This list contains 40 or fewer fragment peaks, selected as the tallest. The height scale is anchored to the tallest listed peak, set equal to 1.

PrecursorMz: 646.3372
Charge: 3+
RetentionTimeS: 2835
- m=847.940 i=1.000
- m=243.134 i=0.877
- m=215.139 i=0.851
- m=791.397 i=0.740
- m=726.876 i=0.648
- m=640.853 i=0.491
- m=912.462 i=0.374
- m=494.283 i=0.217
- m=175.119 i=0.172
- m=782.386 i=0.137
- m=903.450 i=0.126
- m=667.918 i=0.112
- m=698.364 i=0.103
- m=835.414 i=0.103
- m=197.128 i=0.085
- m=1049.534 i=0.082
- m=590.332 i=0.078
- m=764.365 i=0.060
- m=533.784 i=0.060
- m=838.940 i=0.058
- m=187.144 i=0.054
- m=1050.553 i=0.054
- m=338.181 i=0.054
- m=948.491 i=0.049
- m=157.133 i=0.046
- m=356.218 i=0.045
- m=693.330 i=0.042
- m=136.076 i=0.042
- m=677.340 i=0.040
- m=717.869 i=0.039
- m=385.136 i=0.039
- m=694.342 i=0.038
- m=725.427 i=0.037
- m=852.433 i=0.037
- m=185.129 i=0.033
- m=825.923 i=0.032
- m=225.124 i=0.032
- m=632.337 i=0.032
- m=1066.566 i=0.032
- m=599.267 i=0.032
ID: IEIEGDTLTLAATDRYR
Certainty: firm, 99%
Other possibilities: n/a
PTMs: none | Chemical formula: C83H137N23O30 | Explained intensity: 93% | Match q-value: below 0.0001 | Precursor neutral mass: 1935.990 Da | Residues the ladder does not order: T9-L10, A11-D14
Peaks accounted for: 175.119 y1, 338.181 y2, 494.283 y3, 852.433 y7, 1066.566 y9, 533.784 y9^2, 590.332 y10^2, 640.853 y11^2, 698.364 y12^2, 726.876 y13^2, 791.397 y14^2, 847.940 y15^2, 912.462 y16^2, 243.134 b2, 356.218 b3, 693.330 y5-NH3, 764.365 y6-NH3, 835.414 y7-NH3, 948.491 y8-NH3, 1049.534 y9-NH3, 632.337 y11-NH3^2, 717.869 y13-H2O^2, 782.386 y14-H2O^2, 838.940 y15-H2O^2, 903.450 y16-H2O^2, 225.124 b2-H2O, 215.139 a2, 157.133 internal LA-CO, 185.129 internal LA, 136.076 immonium Y

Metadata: The sample originates from Frankia alni ACN14a. Sample conditions: strain: ACN14a. The peptides come from proteins digested with trypsin. Spectra from Q Exactive.